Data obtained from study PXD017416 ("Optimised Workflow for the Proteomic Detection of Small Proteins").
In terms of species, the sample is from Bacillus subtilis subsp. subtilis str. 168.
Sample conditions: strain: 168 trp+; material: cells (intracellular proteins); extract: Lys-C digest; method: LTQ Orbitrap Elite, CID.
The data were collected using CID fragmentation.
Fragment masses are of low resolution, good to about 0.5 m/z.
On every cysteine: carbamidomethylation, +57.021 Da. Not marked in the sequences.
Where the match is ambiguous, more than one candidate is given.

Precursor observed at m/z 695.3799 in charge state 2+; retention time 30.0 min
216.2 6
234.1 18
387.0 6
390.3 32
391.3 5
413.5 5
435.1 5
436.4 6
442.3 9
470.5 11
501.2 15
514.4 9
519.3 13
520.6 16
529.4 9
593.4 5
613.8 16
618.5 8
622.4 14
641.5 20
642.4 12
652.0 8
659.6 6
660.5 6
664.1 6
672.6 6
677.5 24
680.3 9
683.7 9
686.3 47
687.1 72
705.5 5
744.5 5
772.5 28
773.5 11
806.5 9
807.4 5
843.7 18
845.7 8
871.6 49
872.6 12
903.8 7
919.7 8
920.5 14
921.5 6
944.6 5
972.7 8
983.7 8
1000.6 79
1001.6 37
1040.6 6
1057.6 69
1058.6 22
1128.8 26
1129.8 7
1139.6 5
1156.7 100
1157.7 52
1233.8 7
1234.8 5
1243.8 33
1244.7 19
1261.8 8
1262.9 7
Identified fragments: [(234.1, "y2"), (390.3, "y4"), (519.3, "y5"), (618.5, "y6"), (920.5, "y9"), (1233.8, "y12"), (470.5, "b4"), (641.5, "b6"), (772.5, "b7"), (871.6, "b8"), (436.4, "b8^2+"), (1000.6, "b9"), (1057.6, "b10"), (529.4, "b10^2+"), (1156.7, "b11"), (1243.8, "b12"), (622.4, "b12^2+"), (983.7, "b9-NH3"), (1040.6, "b10-NH3"), (1139.6, "b11-NH3"), (442.3, "a4"), (744.5, "a7"), (1128.8, "y11-H2O or a11"), (686.3, "precursor-H2O^2+"), (391.3, "y4 13C"), (773.5, "b7 13C"), (872.6, "b8 13C"), (921.5, "y9 13C"), (1001.6, "b9 13C"), (1058.6, "b10 13C"), (1157.7, "b11 13C"), (1234.8, "y12 13C"), (1244.7, "b12 13C")]
Candidate peptides:
* RSLLGNMVEGVSK (99%)
Mods: none; Chemical formula: C58H104N18O19S; Matched intensity: 70%; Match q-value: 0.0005; Protein match: Large ribosomal subunit protein uL6 (rplF, P46898); Protein positions: 70-82; Neutral mass: 1388.745 Da